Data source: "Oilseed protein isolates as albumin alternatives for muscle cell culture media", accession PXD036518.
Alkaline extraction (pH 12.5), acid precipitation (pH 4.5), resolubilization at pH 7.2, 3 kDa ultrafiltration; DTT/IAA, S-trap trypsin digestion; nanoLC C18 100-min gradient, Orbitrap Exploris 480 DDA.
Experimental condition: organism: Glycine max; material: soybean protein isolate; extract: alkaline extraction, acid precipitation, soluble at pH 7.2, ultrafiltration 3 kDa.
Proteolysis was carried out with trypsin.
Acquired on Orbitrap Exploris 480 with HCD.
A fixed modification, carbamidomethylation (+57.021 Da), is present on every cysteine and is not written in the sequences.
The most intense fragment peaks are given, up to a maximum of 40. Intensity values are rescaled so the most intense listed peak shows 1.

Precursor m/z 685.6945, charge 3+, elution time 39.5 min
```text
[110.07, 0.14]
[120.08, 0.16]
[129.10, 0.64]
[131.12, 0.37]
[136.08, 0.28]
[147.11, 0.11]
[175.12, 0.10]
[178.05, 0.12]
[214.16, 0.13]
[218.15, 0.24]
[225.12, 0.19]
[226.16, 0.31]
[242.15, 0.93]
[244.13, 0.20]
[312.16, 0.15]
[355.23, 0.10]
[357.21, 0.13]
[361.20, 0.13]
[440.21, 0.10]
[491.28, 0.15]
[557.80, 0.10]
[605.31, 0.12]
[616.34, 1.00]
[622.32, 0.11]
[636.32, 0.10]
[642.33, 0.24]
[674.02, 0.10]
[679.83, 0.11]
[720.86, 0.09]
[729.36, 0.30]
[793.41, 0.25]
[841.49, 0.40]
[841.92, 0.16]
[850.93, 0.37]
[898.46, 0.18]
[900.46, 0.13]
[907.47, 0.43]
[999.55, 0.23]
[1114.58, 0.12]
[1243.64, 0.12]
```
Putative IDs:
- LQLN[Deamidated]KVDEN[Deamidated]GTPKPSSLGR | 0.99
PTMs: deamidation on N4 and deamidation on N9
Theoretical neutral mass: 2054.0644 Da
Matched intensity: 67%
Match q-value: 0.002
Source protein: Lectin (LE1, P05046)
Residues: 64-82
Species: Glycine max
What each peak is:
175.12  y(1)
214.16  a(2)
225.12  b(2)-NH3
226.16  int PK
242.15  b(2)
244.13  int N[Deamidated]K
355.23  b(3)
357.21  int LN[Deamidated]K
491.28  y(10)-H2O²⁺
557.80  y(11)²⁺
605.31  y(17)³⁺
616.34  y(6)
622.32  y(12)²⁺
679.83  y(13)²⁺
729.36  y(14)²⁺
793.41  y(15)²⁺
841.49  y(8)
841.92  y(16)-H2O²⁺
850.93  y(16)²⁺
898.46  y(17)-H2O²⁺
907.47  y(17)²⁺
999.55  y(10)
1114.58  y(11)
1243.64  y(12)